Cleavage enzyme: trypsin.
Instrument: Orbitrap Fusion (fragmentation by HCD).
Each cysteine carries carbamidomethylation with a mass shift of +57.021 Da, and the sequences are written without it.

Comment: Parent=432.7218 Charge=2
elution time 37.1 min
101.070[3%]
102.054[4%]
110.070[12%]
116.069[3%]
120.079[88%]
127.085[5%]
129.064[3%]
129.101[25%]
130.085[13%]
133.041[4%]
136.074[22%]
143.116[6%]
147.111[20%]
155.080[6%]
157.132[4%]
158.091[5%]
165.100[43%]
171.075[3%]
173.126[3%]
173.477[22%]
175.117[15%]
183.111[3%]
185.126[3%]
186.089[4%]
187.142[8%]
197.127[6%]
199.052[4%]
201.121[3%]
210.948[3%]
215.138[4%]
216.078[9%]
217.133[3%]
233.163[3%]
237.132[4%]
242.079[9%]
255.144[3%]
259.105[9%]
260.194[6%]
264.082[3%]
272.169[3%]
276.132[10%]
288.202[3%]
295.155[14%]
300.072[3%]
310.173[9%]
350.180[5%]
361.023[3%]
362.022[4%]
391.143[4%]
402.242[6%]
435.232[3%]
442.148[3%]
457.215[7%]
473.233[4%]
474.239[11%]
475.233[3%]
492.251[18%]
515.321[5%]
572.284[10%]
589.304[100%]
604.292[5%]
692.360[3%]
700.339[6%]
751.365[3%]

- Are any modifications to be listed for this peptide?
  Modifications to report: none.

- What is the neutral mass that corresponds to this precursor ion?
  Taking the proton mass 1.00728 off the m/z and then multiplying by 2 gives 863.429 Da.

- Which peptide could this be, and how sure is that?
  FQPGYRP
How sure: 98%

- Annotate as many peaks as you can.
  y5	589.304
imm. F	120.079
imm. Y	136.074
y4	492.251
y5^2	295.155
y4-H2O	474.239
b2	276.132
b2-NH3	259.105
PG internal	155.080
y6-NH3	700.339
PG-CO internal	127.085
y2-NH3	255.144
y2	272.169
imm. Q	101.070
y1	116.069
y3	435.232

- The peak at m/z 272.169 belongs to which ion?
  At m/z 272.169 the ion is y2, which denotes the last 2 residues (RP), charge 1+.

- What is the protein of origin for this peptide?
  mitogen-activated protein kinase (H4Q32_003269, A0ABQ8MRC7), residues 317 to 323.